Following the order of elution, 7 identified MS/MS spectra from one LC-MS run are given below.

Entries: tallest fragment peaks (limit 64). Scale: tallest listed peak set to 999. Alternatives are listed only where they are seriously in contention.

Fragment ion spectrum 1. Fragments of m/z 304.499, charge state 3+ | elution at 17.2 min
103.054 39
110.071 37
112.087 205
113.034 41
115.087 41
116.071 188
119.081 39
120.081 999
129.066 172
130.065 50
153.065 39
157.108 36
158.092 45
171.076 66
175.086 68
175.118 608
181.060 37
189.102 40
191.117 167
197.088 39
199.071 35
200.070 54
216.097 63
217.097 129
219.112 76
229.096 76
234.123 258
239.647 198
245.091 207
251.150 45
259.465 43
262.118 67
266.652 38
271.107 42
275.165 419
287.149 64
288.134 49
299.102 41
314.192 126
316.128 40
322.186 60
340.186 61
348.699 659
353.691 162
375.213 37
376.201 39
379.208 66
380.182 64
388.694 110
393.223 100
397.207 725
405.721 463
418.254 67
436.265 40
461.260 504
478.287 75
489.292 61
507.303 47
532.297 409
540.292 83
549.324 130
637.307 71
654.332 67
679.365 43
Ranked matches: {"TNFAFRR": 0.99}
Modifications: none | Matched intensity: 70% | Bonds covered: 5 of 6 | Measured neutral mass: 910.475 Da | Order taken from the database: F5-R6
Peaks accounted for: 112.087 is immonium R-NH3, 120.081 is immonium F, 157.108 is y1-H2O, 158.092 is y1-NH3, 175.118 is y1, 191.117 is int(FA-CO), 199.071 is b2-NH3, 216.097 is b2, 219.112 is int(FA), 234.123 is int(NF-CO), 239.647 is y3²⁺, 262.118 is int(NF), 266.652 is y4-NH3²⁺, 275.165 is y4²⁺, 314.192 is y2-NH3, 340.186 is y5-NH3²⁺, 348.699 is y5²⁺, 375.213 is int(AFR), 397.207 is y6-NH3²⁺, 405.721 is y6²⁺, 461.260 is y3-NH3, 478.287 is y3, 532.297 is y4-NH3, 549.324 is y4, 679.365 is y5-NH3

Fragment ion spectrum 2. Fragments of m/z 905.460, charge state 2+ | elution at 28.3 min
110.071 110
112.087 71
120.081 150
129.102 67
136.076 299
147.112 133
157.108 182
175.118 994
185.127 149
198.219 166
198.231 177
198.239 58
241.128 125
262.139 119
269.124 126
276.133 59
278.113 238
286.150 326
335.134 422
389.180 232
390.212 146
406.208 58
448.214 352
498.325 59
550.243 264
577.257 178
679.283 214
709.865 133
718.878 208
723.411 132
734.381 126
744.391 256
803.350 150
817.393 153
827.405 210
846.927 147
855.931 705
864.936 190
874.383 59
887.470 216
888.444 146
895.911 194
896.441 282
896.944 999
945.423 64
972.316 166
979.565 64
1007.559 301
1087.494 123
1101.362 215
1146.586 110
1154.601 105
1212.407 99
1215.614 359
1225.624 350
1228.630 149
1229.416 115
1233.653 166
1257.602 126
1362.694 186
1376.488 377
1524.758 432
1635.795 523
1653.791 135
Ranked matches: {"REPAVAVAAAAPEESADR": 0.99}
Modifications: none | Matched intensity: 44% | Bonds covered: 10 of 17 | Measured neutral mass: 1808.905 Da | Order taken from the database: P3-V5, A6-V7, P12-E13, S15-D17
Peaks accounted for: 112.087 is immonium R-NH3, 157.108 is y1-H2O, 175.118 is y1, 269.124 is b2-NH3, 286.150 is b2, 448.214 is y4, 577.257 is y5, 723.411 is b7, 803.350 is y7, 827.405 is y17²⁺, 874.383 is y8, 896.441 is precursor-H2O²⁺, 896.944 is precursor-NH3²⁺, 945.423 is y9, 979.565 is a11, 1007.559 is b11, 1087.494 is y11, 1233.653 is b13, 1257.602 is y13, 1362.694 is b14, 1524.758 is y16, 1635.795 is b17, 1653.791 is y17

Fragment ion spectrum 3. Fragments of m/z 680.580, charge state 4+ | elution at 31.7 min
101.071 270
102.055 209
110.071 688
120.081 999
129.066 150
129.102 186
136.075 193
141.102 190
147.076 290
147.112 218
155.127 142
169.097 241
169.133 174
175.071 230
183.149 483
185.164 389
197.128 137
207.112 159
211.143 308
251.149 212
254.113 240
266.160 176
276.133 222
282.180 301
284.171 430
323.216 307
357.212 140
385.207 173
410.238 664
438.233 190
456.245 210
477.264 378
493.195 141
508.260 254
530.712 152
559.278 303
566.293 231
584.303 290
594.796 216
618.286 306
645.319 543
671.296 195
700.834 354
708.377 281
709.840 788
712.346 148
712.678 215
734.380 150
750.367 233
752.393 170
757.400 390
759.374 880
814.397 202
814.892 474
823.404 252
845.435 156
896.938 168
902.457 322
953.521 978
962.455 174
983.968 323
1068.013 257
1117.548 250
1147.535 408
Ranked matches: {"SSPIAQPASSFQVETASQGHSISHHK isolated at M+1": 0.90}
Modifications: none | Matched intensity: 76% | Bonds covered: 18 of 25 | Measured neutral mass: 2718.291 Da (M+1 peak) | Order taken from the database: P3-I4, P7-A8, S17-Q18, S21-I22, S23-H24
Peaks accounted for: 101.071 is immonium Q, 102.055 is immonium E, 110.071 is immonium H, 120.081 is immonium F, 129.102 is y1-H2O, 141.102 is int(PA-CO), 147.076 is a2, 147.112 is y1, 169.097 is int(PA), 175.071 is b2, 183.149 is int(PI-CO), 211.143 is int(PI), 254.113 is b3-H2O, 266.160 is y2-H2O, 276.133 is int(FQ), 282.180 is int(PIA), 284.171 is y2, 357.212 is a4, 385.207 is b4, 410.238 is int(PIAQ), 438.233 is b5-H2O, 456.245 is b5, 508.260 is y4, 559.278 is y10²⁺, 566.293 is b6-H2O, 584.303 is b6, 594.796 is y11²⁺, 618.286 is int(PASSFQ), 645.319 is y12²⁺, 700.834 is y13-H2O²⁺, 708.377 is y6, 709.840 is y13²⁺, 712.346 is y20³⁺, 712.678 is y20³⁺ isotope, 734.380 is b8-H2O, 750.367 is y14-H2O²⁺, 752.393 is b8, 759.374 is y14²⁺, 814.397 is y15-H2O²⁺, 814.892 is y15-NH3²⁺, 823.404 is y15²⁺, 845.435 is y7, 896.938 is y16²⁺, 902.457 is y8, 983.968 is y18²⁺, 1068.013 is y20²⁺, 1117.548 is y10

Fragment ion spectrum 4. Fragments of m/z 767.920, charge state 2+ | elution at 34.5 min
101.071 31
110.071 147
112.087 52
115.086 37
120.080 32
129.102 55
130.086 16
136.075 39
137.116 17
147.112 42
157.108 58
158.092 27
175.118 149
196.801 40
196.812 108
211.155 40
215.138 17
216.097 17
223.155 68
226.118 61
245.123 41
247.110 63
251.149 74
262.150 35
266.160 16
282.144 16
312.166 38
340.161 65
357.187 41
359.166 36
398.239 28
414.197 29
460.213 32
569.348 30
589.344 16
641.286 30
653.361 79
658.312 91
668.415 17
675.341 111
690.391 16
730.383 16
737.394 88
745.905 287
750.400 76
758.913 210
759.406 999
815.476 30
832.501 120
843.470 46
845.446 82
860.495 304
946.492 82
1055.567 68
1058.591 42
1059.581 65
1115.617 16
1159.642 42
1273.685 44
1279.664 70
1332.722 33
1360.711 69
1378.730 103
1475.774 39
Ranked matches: {"RVGYLTGLPTTNSR": 0.99}
Modifications: none | Matched intensity: 63% | Bonds covered: 10 of 13 | Measured neutral mass: 1533.825 Da | Order taken from the database: G3-Y4, G7-L8, P9-T10
Peaks accounted for: 112.087 is immonium R-NH3, 136.075 is immonium Y, 157.108 is y1-H2O, 158.092 is y1-NH3, 175.118 is y1, 215.138 is int(LT), 216.097 is int(TN), 245.123 is y2-NH3, 262.150 is y2, 359.166 is y3-NH3, 414.197 is int(PTTN), 460.213 is y4-NH3, 589.344 is b5, 658.312 is y6-NH3, 675.341 is y6, 690.391 is b6, 730.383 is b7-NH3, 758.913 is precursor-H2O²⁺, 759.406 is precursor-NH3²⁺, 832.501 is a8, 843.470 is b8-NH3, 845.446 is y8, 860.495 is b8, 946.492 is y9, 1058.591 is b10, 1059.581 is y10, 1159.642 is b11, 1273.685 is b12, 1279.664 is y12, 1332.722 is a13, 1360.711 is b13, 1378.730 is y13

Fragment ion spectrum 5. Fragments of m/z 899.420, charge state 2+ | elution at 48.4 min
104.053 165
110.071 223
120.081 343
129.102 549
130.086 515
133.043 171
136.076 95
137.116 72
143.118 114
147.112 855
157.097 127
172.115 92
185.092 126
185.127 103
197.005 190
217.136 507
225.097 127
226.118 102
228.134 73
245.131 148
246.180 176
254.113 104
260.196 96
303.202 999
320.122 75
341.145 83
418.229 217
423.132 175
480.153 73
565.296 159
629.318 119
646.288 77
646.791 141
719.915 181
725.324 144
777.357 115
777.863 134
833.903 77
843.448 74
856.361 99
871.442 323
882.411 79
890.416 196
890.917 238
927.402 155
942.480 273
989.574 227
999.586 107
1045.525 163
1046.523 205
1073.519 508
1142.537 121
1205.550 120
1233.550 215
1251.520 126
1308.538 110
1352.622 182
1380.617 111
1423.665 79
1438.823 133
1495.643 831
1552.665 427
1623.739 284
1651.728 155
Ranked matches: {"MLGNGRLEAMC[Carbamidomethyl]FDGVK": 0.99}
Modifications: carbamidomethylation on C11 | Matched intensity: 78% | Bonds covered: 11 of 15 | Measured neutral mass: 1796.825 Da | Order taken from the database: G3-R6, L7-E8
Peaks accounted for: 104.053 is immonium M, 120.081 is immonium F, 129.102 is y1-H2O, 130.086 is y1-NH3, 133.043 is immonium C(cam), 147.112 is y1, 157.097 is int(GV), 217.136 is a2, 245.131 is b2, 246.180 is y2, 303.202 is y3, 320.122 is int(FDG), 418.229 is y4, 423.132 is int(C[Carbamidomethyl]FD), 480.153 is int(C[Carbamidomethyl]FDG), 565.296 is y5, 629.318 is b6, 725.324 is y6, 777.357 is y14²⁺, 777.863 is y14²⁺ isotope, 833.903 is y15²⁺, 843.448 is a8, 856.361 is y7, 871.442 is b8, 890.416 is precursor-H2O²⁺, 890.917 is precursor-NH3²⁺, 927.402 is y8, 942.480 is b9, 1045.525 is a10, 1046.523 is a10 isotope, 1073.519 is b10, 1205.550 is a11, 1233.550 is b11, 1352.622 is a12, 1380.617 is b12, 1495.643 is b13, 1552.665 is b14, 1623.739 is a15, 1651.728 is b15

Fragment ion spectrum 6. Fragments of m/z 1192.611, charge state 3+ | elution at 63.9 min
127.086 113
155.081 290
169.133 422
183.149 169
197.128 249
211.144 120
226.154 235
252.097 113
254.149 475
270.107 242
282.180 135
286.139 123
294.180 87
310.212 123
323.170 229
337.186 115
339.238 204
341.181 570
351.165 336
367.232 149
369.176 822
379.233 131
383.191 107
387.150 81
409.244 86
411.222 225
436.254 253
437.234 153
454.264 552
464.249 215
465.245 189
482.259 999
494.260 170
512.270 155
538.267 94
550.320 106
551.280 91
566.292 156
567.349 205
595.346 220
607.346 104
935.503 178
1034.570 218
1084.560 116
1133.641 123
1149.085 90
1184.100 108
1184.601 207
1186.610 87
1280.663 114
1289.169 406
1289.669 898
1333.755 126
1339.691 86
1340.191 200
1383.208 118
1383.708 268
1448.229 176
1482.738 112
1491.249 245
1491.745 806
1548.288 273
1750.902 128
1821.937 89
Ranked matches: {"IDGPVISESTPIAETIMASSNESLVVNRVTGNFK": 0.99}
Modifications: none | Matched intensity: 66% | Bonds covered: 18 of 33 | Measured neutral mass: 3574.811 Da | Order taken from the database: I1-G3, S7-E8, P11-I12, E14-M17, S19-E22, S23-L24, N27-V29, G31-N32, F33-K34
Peaks accounted for: 254.149 is int(GPV), 270.107 is int(DGP), 282.180 is int(PIA), 286.139 is b3, 294.180 is y2, 310.212 is int(PVI), 367.232 is int(GPVI), 369.176 is int(DGPV), 383.191 is b4, 411.222 is int(PIAE), 454.264 is a5, 464.249 is b5-H2O, 465.245 is y4, 482.259 is b5, 512.270 is int(PIAET), 566.292 is y5, 567.349 is a6, 595.346 is b6, 935.503 is y8, 1034.570 is y9, 1133.641 is y10, 1184.100 is y22²⁺, 1184.601 is y22²⁺ isotope, 1186.610 is precursor-H2O³⁺, 1280.663 is b13, 1289.169 is y24²⁺, 1289.669 is y24²⁺ isotope, 1333.755 is y12, 1339.691 is y25²⁺, 1340.191 is y25²⁺ isotope, 1383.208 is y26²⁺, 1383.708 is y26²⁺ isotope, 1482.738 is y28-NH3²⁺, 1491.249 is y28²⁺, 1491.745 is y28²⁺ isotope, 1750.902 is y16, 1821.937 is y17

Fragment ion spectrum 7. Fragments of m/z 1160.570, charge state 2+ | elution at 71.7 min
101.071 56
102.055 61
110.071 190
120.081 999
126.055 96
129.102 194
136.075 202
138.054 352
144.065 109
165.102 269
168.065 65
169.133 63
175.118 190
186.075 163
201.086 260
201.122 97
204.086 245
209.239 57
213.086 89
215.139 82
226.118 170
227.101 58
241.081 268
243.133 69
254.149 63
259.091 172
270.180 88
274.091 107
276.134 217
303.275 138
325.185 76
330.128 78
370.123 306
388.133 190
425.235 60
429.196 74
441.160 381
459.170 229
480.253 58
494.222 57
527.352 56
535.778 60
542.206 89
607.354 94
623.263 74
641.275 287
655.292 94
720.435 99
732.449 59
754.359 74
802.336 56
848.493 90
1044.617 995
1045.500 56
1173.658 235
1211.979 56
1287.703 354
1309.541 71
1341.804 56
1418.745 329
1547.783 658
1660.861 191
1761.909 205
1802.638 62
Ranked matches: {"EEEAVTIEMNEPVQLTFALR isolated at M+1": 0.90}
Modifications: none | Matched intensity: 65% | Bonds covered: 14 of 19 | Measured neutral mass: 2319.125 Da (M+1 peak) | Order taken from the database: P12-V13, T16-L19
Peaks accounted for: 101.071 is immonium Q, 102.055 is a1, 120.081 is immonium F, 175.118 is y1, 201.086 is int(EA), 201.122 is int(VT), 215.139 is int(TI), 227.101 is int(EP), 241.081 is b2-H2O, 243.133 is int(IE), 259.091 is b2, 325.185 is int(PVQ), 330.128 is int(EEA), 370.123 is b3-H2O, 388.133 is b3, 429.196 is int(EEAV), 441.160 is b4-H2O, 459.170 is b4, 607.354 is y5, 641.275 is b6-H2O, 720.435 is y6, 754.359 is b7-H2O, 848.493 is y7, 1044.617 is y9, 1173.658 is y10, 1287.703 is y11, 1418.745 is y12, 1547.783 is y13, 1660.861 is y14, 1761.909 is y15

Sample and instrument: The sample originates from Homo sapiens. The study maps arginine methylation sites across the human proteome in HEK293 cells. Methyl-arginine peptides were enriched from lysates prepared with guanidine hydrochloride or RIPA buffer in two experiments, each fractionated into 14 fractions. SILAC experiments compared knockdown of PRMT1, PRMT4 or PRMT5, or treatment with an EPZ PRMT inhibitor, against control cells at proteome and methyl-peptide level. Sample conditions: strain: HEK293; material: cells; extract: total proteome; method: SILAC labelling; fraction: 07. Peptides were produced with trypsin as the protease. Precursors were fragmented using HCD.